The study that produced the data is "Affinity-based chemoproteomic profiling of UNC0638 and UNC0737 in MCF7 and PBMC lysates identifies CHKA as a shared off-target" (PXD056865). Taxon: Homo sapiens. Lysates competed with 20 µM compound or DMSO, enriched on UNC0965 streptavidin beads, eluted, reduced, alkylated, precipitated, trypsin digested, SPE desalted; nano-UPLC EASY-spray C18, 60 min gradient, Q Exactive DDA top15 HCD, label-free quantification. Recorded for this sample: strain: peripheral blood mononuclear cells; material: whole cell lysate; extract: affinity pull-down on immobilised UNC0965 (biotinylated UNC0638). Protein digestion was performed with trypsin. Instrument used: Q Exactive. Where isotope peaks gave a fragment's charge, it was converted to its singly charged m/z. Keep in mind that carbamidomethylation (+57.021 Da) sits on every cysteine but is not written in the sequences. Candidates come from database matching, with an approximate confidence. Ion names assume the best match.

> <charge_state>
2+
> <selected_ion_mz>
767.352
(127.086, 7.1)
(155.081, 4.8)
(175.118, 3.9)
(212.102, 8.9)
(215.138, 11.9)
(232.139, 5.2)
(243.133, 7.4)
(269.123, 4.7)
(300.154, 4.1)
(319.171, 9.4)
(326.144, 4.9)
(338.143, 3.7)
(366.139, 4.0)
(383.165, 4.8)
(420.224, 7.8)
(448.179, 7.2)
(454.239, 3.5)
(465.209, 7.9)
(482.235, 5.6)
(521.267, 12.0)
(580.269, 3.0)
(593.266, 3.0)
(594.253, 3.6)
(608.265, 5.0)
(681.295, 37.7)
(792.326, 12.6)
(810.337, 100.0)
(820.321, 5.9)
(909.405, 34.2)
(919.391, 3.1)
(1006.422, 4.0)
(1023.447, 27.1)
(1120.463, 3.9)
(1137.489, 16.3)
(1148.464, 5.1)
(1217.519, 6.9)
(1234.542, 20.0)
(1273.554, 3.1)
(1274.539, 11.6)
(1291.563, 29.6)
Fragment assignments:
y1 +R	175.118
y2 +G	232.139
y3 +S	319.171
y5 +TT	521.267
y6 +C	681.295
y7 +E	810.337
y8 +V	909.405
y9 +N	1023.447
y10 +N	1137.489
y11 +P	1234.542
y12 +G	1291.563
b2 +LE	243.133
b3 +G	300.154
y7-H2O	792.326
y9-NH3	1006.422
y10-NH3	1120.463
y11-NH3	1217.519
y12-H2O	1273.554
y12-NH3	1274.539
b6-NH3	608.265
a2	215.138
internal GP-CO	127.086
internal GP	155.081
internal PN	212.102
internal GPN	269.123
internal PNN	326.144
internal GPNN	383.165
Sequence: LEGPNNVECTTSGR
Est. probability: 99%
Modifications: only the fixed ones | Elemental formula: C60H100N20O25S | Calculated mass: 1532.6889 Da | Intensity explained: 86% | Source protein: P-selectin (SELP, P16109) | Residues: 608-621 | Organism: Homo sapiens | Precursor neutral mass: 1532.689 Da | Residues whose order the peaks leave open: L1-E2